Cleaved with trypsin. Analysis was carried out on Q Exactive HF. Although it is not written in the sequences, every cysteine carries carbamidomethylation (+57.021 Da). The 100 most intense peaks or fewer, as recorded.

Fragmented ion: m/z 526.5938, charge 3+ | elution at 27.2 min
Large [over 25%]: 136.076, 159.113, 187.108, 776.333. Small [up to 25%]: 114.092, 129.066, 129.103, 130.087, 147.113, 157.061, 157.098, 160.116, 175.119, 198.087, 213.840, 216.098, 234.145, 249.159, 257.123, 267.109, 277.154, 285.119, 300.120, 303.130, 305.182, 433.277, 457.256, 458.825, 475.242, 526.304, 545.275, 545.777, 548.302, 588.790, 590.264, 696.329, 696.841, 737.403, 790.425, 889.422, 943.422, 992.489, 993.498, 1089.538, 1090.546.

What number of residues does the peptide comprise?
Residue count: 16.

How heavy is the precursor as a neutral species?
The m/z less the proton mass (1.00728), all multiplied by 3, is 1576.760 Da.

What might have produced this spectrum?
SVAGSSPSDEIDKASK 99%

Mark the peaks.
int AG = 129.066, y1-H2O = 129.103, y1-NH3 = 130.087, y1 = 147.113, a2 = 159.113, a2+i = 160.116, b2 = 187.108, int AGS-H2O = 198.087, int AGS = 216.098, y2 = 234.145, int PSD = 300.120, int AGSS = 303.130, y3 = 305.182, y4 = 433.277, y10(2+) = 545.275, y10(2+)+i = 545.777, y5 = 548.302, y11(2+) = 588.790, y14(2+) = 696.329, y7 = 790.425, y9 = 992.489, y9+i = 993.498, y10 = 1089.538, y10+i = 1090.546
Probably mixed in: YLGEDHYR, 2+, precursor 526.74. Ions: y1 = 175.119, b2 = 277.154, y3 = 475.242, y4 = 590.264, y6 = 776.333, y7 = 889.422